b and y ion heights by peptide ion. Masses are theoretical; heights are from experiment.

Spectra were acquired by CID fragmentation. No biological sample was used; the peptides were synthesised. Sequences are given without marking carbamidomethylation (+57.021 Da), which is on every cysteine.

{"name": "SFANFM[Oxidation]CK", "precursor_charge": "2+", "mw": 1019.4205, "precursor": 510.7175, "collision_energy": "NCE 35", "x": [235.1077,306.1448,307.1435,393.6673,420.1878,454.1789,467.2015,567.2562,601.2473,714.2916,715.2902,786.3273,874.3222], "rel_int": [41.0,17.0,13.0,15.0,8.0,21.0,11.0,6.0,22.0,5.0,43.0,100.0,3.0], "ion": ["b2","b3","y2","y6++","b4","y3","y7++","b5","y4","b6","y5","y6","b7"]}

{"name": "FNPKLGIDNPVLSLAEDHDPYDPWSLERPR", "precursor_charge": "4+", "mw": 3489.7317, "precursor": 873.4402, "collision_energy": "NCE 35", "x": [428.2728,500.2665,520.7855,548.7929,556.6024,598.3271,600.3504,637.9589,654.8691,657.3719,661.6379,692.6848,698.3852,699.3326,708.3569,725.0356,728.3433,754.9272,757.4315,765.8704,770.4559,779.3901,790.4457,799.0607,817.7324,831.4117,834.3999,850.0833,854.9670,885.4828,891.9133,907.7683,943.5108,945.4630,956.4346,964.4702,978.8151,981.0100,991.9532,999.5258,1002.1649,1021.8293,1038.5234,1040.5636,1044.8632,1048.4952,1073.8630,1077.2141,1087.0498,1092.0112,1096.5786,1148.5532,1168.5815,1195.6470,1198.0875,1226.0950,1246.6139,1303.6354,1308.7311,1361.1488,1415.7067,1417.6908,1532.2404], "rel_int": [2.9,1.5,100.0,2.9,4.4,2.9,8.8,2.9,1.5,2.9,4.4,1.5,1.5,1.5,54.4,2.9,5.9,1.5,2.9,13.2,2.9,2.9,2.9,2.9,1.5,19.1,19.1,1.5,13.2,4.4,2.9,17.7,4.4,5.9,13.2,39.7,1.5,2.9,26.5,8.8,30.9,2.9,16.2,16.2,5.9,11.8,2.9,27.9,2.9,33.8,5.9,29.4,2.9,5.9,8.8,38.2,11.8,2.9,1.5,1.5,4.4,1.5,1.5], "ion": ["y3","b9++","y8++","b10++","y13+++","b11++","b5","y15+++","b12++","b6","y16+++","b19+++","b13++","y17+++","y11++","b20+++","y18+++","b14++","y6","y12++","b7","b21+++","b15++","y20+++","b22+++","y21+++","y13++","b23+++","b16++","b8","y14++","y23+++","y7","y24+++","y15++","y25+++","b26+++","b18++","y16++","b9","y26+++","b27+++","b19++","y8","y27+++","y17++","b28+++","y28+++","b20++","y18++","b10","y19++","b21++","b11","y20++","b22++","y21++","y22++","b12","y23++","y11","y24++","b27++"]}

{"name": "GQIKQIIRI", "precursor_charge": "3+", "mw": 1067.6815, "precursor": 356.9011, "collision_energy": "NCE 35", "x": [186.0873,201.1472,257.6892,278.1661,288.2030,299.1714,321.7185,334.7081,385.7660,391.2502,401.2871,427.2664,442.3080,469.3007,514.3712,555.3250,642.4297,668.4090], "rel_int": [25.0,2.0,7.0,9.0,8.0,6.0,5.0,15.0,25.0,3.0,43.0,6.0,100.0,6.0,21.0,13.0,2.0,2.0], "ion": ["b2","y3++","y4++","b5++","y2","b3","y5++","b6++","y6++","b7++","y3","b4","y7++","b8++","y4","b5","y5","b6"]}

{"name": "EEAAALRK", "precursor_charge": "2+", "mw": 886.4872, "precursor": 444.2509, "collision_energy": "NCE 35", "x": [147.1128,244.1712,259.0925,279.6897,303.2139,315.2083,330.1296,371.1981,379.7296,401.1667,416.2980,472.2038,487.3351,558.3722,585.2878,629.4093,741.3890,758.4519], "rel_int": [26.7,11.7,26.7,8.3,31.7,80.0,35.0,15.0,78.3,50.0,90.0,15.0,100.0,78.3,18.3,90.0,31.7,3.3], "ion": ["y1","y4++","b2","y5++","y2","y6++","b3","b7++","y7++","b4","y3","b5","y4","y5","b6","y6","b7","y7"]}

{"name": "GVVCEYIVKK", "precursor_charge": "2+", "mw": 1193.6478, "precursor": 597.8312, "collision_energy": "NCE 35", "x": [256.1656,275.2078,374.2762,416.1962,470.2520,487.3603,519.7863,545.2388,569.3204,650.4236,708.3021,779.4662,821.3862,920.4546,939.4968,1038.5652,1048.5496], "rel_int": [4.0,8.0,8.0,1.0,27.0,8.0,100.0,3.0,5.0,17.0,4.0,22.0,9.0,11.0,39.0,17.0,1.0], "ion": ["b3","y2","y3","b4","y7++","y4","y8++","b5","y9++","y5","b6","y6","b7","b8","y7","y8","b9"]}

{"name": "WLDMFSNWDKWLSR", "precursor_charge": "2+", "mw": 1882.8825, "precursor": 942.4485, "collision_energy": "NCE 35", "x": [300.1707,375.2350,415.1976,546.2381,552.7829,561.3143,596.2989,669.8331,689.4093,693.3065,735.3533,780.3385,792.8668,804.4363,811.8766,849.4089,855.3927,894.3815,990.5156,1080.4608,1104.5585,1191.5906,1195.4877,1323.5826,1338.6589,1469.6995,1509.6620,1584.7263,1622.7461,1709.7781], "rel_int": [3.0,16.0,18.0,3.0,3.0,43.0,3.0,12.0,77.0,10.0,85.0,2.0,100.0,28.0,2.0,14.0,2.0,5.0,27.0,5.0,31.0,84.0,22.0,11.0,42.0,10.0,9.0,22.0,8.0,3.0], "ion": ["b2","y3","b3","b4","y8++","y4","y9++","y10++","y5","b5","y11++","b6","y12++","y6","b12++","y13++","b13++","b7","y7","b8","y8","y9","b9","b10","y10","y11","b11","y12","b12","b13"]}

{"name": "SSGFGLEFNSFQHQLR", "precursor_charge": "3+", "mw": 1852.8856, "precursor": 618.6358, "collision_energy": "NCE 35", "x": [232.0928,277.1639,379.1612,436.1827,458.2434,515.2649,549.2667,553.3205,588.7991,653.3204,678.3093,709.8624,738.3731,811.9073,840.4181,883.9341], "rel_int": [2.0,1.0,5.0,1.0,2.0,5.0,4.0,2.0,15.0,18.0,2.0,18.0,100.0,22.0,93.0,4.0], "ion": ["b3","y4++","b4","b5","y7++","y8++","b6","y4","y9++","y10++","b7","y11++","y12++","y13++","y14++","y15++"]}

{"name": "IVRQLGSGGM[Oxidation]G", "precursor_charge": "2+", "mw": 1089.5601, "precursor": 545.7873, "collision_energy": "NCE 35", "x": [213.1598,223.0747,280.0962,337.1176,369.2609,377.7321,406.2429,424.1497,434.7536,439.7111,481.1711,489.2453,497.3195,508.2713,594.2552,610.4035,667.4250,722.3138,754.4570,811.4785,868.4999,878.4149], "rel_int": [6.0,6.0,5.0,11.0,29.0,1.0,5.0,11.0,4.0,11.0,44.0,20.0,21.0,100.0,8.0,56.0,21.0,14.0,25.0,9.0,14.0,33.0], "ion": ["b2","y2","y3","y4","b3","b7++","b8++","y5","b9++","y9++","y6","y10++","b4","b10++","y7","b5","b6","y8","b7","b8","b9","y9"]}

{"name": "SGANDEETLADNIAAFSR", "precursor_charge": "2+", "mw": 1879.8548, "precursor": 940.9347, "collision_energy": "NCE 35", "x": [409.2194,445.1678,480.2565,539.2880,551.2936,574.2103,664.3777,703.2529,778.4206,804.3006,868.9080,893.4476,917.3847,964.4847,988.4218,1077.5687,1103.4487,1178.6165,1217.4917,1307.6591,1330.5757,1401.6128,1436.7015,1472.6499,1551.7285,1619.7184,1706.7504], "rel_int": [17.0,4.0,26.0,3.0,36.0,2.0,9.0,6.0,24.0,6.0,2.0,55.0,20.0,100.0,12.0,36.0,12.0,43.0,4.0,23.0,24.0,15.0,12.0,15.0,5.0,15.0,3.0], "ion": ["y3","b5","y4","y10++","y5","b6","y6","b7","y7","b8","y16++","y8","b9","y9","b10","y10","b11","y11","b12","y12","b13","b14","y13","b15","y14","b16","b17"]}

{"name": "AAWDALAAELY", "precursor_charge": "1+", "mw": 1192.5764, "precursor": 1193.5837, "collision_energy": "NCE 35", "x": [515.2249,628.3090,699.3461,770.3832,899.4258,1012.5098,1051.5095], "rel_int": [1.0,6.0,14.0,16.0,69.0,100.0,1.0], "ion": ["b5","b6","b7","b8","b9","b10","y9"]}

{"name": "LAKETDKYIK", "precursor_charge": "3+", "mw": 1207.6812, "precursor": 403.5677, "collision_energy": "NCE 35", "x": [130.6021,147.1128,157.1153,185.1284,260.1969,276.1812,313.2234,329.6740,333.6947,384.2185,393.7214,423.2602,442.2660,448.7398,475.2531,512.7873,531.7951,543.3137,548.3058,551.3552,658.3406,666.3821,767.4298,786.4356,896.4724,949.4989], "rel_int": [5.0,5.0,10.0,11.0,2.0,8.0,2.0,6.0,1.0,14.0,9.0,10.0,7.0,6.0,8.0,100.0,21.0,2.0,84.0,7.0,7.0,2.0,3.0,2.0,7.0,4.0], "ion": ["y2++","y1","b3++","b2","y2","y4++","b3","b6++","y5++","y6++","b7++","y3","b4","y7++","b8++","y8++","b9++","b5","y9++","y4","b6","y5","y6","b7","y7","b8"]}

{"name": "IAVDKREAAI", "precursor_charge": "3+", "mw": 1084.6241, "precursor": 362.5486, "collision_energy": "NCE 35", "x": [132.1019,185.1284,344.2110,399.2238,401.7245,442.2534,451.2587,477.7720,486.7773], "rel_int": [3.0,16.0,23.0,5.0,3.0,1.0,86.0,22.0,100.0], "ion": ["y1","b2","y6++","b4","y7++","b8++","y8++","b9++","y9++"]}

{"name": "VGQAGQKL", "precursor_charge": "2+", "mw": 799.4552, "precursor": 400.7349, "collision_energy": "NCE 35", "x": [132.1019,157.0972,260.1969,285.1557,322.6899,351.2007,356.1928,388.2554,413.2143,445.2769,516.3140,541.2729,644.3726,669.3679,701.3940], "rel_int": [13.0,17.0,29.0,53.0,59.0,11.0,87.0,9.0,6.0,91.0,100.0,25.0,23.0,43.0,57.0], "ion": ["y1","b2","y2","b3","y6++","y7++","b4","y3","b5","y4","y5","b6","y6","b7","y7"]}

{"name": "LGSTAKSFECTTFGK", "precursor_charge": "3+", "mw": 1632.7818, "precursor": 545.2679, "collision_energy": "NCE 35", "x": [171.1128,351.2027,357.1680,359.1925,452.2504,461.2375,495.2235,538.7395,553.2980,602.7870,638.3055,645.3566,688.8294,713.3287,715.8347,732.3454,760.8561,842.3713], "rel_int": [6.2,3.1,6.2,3.1,31.2,3.1,3.1,21.9,12.5,9.4,34.4,6.2,15.6,21.9,6.2,100.0,78.1,3.1], "ion": ["b2","y3","y6++","b4","y4","b9++","y8++","y9++","y5","y10++","y11++","b7","y12++","y6","b13++","y13++","y14++","y7"]}